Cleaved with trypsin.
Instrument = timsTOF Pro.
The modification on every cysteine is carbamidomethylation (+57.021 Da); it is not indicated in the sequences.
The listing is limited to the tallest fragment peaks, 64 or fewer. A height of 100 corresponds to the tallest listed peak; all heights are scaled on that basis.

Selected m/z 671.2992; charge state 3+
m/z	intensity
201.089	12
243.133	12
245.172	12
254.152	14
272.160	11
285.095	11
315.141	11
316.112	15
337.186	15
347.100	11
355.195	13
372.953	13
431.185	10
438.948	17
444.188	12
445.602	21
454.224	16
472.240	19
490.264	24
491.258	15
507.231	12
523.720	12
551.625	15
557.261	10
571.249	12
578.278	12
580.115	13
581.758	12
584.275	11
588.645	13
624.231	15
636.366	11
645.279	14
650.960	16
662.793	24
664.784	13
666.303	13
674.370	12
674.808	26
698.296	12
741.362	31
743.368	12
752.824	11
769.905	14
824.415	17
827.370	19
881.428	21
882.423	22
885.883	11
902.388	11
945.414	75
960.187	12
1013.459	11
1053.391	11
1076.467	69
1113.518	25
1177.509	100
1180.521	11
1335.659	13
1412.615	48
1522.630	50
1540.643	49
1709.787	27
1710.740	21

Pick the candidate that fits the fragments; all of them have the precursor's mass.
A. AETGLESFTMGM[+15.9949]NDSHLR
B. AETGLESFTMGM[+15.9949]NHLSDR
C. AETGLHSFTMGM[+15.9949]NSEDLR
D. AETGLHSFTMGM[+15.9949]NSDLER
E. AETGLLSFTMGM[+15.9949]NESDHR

It is B, AETGLESFTMGM[+15.9949]NHLSDR.

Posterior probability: 99%
Explained peaks: b2+ (201.089), int LE (243.133), int TGL-H2O (254.152), int TGL (272.160), b5-H2O+ (454.224), b5+ (472.240), y4+ (490.264), y11++ (662.793), y6+ (741.362), b14-H2O++ (752.824), y14++ (827.370), y8-CH4SO+ (881.428), y8-CH4SO+ 13C (882.423), y8+ (945.414), y9+ (1076.467), y10-CH4SO+ (1113.518), y10+ (1177.509), b14+ (1522.630), y13+ (1540.643), y15+ (1710.740)